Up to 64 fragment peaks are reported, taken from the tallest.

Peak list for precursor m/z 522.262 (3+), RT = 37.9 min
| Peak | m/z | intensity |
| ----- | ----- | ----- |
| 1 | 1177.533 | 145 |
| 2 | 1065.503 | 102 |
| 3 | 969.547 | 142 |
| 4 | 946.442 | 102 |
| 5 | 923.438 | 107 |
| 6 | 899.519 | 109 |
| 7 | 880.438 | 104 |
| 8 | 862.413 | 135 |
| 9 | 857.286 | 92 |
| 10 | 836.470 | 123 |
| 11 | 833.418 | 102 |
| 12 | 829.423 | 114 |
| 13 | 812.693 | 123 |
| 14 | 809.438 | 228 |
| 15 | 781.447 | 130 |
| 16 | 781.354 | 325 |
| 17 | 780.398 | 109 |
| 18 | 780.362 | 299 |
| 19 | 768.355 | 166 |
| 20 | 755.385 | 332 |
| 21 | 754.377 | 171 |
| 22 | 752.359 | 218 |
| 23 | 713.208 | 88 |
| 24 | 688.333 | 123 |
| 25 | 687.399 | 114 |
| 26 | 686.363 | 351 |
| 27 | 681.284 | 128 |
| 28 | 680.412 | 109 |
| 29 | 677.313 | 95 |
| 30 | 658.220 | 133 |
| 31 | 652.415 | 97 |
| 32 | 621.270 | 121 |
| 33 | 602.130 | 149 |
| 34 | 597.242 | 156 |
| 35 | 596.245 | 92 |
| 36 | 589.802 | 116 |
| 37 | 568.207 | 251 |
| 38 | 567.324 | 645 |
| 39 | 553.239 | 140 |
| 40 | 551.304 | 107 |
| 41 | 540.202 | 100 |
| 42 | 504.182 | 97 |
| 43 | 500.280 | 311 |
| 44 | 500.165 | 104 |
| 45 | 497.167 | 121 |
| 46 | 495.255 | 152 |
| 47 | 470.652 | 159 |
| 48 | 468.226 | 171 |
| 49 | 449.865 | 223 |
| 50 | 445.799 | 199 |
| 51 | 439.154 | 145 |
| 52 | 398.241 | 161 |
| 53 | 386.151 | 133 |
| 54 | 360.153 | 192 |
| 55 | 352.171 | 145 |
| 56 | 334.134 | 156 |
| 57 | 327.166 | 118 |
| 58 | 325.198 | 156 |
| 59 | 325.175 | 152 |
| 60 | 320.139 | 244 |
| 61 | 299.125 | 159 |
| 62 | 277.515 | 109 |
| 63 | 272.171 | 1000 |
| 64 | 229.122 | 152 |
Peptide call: VEDDHALVWLDPR
Chance of being right: 0.99
Competing matches: n/a
Modified residues: none
Elemental formula: C70H105N19O22
Backbone bonds with an ion: 8 of 12
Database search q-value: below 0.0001
Assignments:
229.122 b2
272.171 y2
334.134 b6++
497.167 internal EDDH
500.280 y4
589.802 b10++
686.363 y5
752.359 a7
780.362 b7
969.547 y8
1065.503 b9

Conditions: This one is from Caulobacter vibrioides NA1000. Recorded for this sample: strain: NA1000; material: whole cells. Digestion: trypsin. The instrument was timsTOF Pro.